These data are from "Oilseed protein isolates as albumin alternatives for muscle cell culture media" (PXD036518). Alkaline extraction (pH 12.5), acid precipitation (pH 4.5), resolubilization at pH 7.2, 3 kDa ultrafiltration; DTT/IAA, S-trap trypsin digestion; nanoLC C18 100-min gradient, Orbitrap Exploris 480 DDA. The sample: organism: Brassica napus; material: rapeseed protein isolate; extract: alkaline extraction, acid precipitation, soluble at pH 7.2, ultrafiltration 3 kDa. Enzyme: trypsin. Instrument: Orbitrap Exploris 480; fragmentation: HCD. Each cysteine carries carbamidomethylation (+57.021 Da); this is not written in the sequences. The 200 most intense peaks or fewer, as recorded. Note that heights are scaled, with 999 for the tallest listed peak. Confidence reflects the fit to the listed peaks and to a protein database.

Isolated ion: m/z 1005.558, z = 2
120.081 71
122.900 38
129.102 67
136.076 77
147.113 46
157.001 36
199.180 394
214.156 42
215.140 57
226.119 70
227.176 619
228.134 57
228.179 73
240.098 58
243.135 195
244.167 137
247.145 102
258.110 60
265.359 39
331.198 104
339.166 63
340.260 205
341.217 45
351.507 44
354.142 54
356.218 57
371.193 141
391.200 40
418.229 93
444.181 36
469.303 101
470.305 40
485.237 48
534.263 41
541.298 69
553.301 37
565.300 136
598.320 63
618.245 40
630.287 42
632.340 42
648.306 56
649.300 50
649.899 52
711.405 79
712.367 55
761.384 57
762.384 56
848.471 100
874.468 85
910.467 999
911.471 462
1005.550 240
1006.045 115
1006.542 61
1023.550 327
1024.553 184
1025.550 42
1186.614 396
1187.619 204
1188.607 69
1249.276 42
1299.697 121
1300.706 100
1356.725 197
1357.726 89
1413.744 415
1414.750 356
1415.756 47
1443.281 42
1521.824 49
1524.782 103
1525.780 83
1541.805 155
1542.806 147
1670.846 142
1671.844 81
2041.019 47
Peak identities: {"147.113": "y1 +K", "244.167": "y2 +P", "331.198": "y3 +S", "418.229": "y4 +S", "565.300": "y5 +F", "712.367": "y6 +F", "910.467": "y8 +PT", "1023.550": "y9 +L", "1186.614": "y10 +Y", "1299.697": "y11 +L", "1356.725": "y12 +G", "1413.744": "y13 +G", "1541.805": "y14 +Q", "1670.846": "y15 +E", "227.176": "b2 +LI", "340.260": "b3 +I", "469.303": "b4 +E", "711.405": "b7 +QGG", "129.102": "y1-H2O", "1524.782": "y14-NH3", "199.180": "a2", "1005.550": "precursor(2+)", "215.140": "IE-CO internal", "228.134": "GGL internal", "240.098": "EQ-H2O internal", "243.135": "IE internal", "258.110": "EQ internal", "356.218": "IIE internal", "371.193": "IEQ internal", "391.200": "GGLY internal", "120.081": "immonium F", "136.076": "immonium Y", "228.179": "b2 isotope", "470.305": "b4 isotope", "911.471": "y8 isotope", "1006.045": "precursor(2+) isotope", "1006.542": "precursor(2+) 2nd isotope", "1024.553": "y9 isotope", "1025.550": "y9 2nd isotope", "1187.619": "y10 isotope", "1300.706": "y11 isotope", "1357.726": "y12 isotope", "1414.750": "y13 isotope", "1415.756": "y13 2nd isotope", "1525.780": "y14-NH3 isotope", "1542.806": "y14 isotope", "1671.844": "y15 isotope"}
Proposed sequence: LIIEQGGLYLPTFFSSPK 90%
Theoretical neutral mass: 2009.0874 Da
Bonds covered: 15 of 17
Precursor neutral mass: 2009.101 Da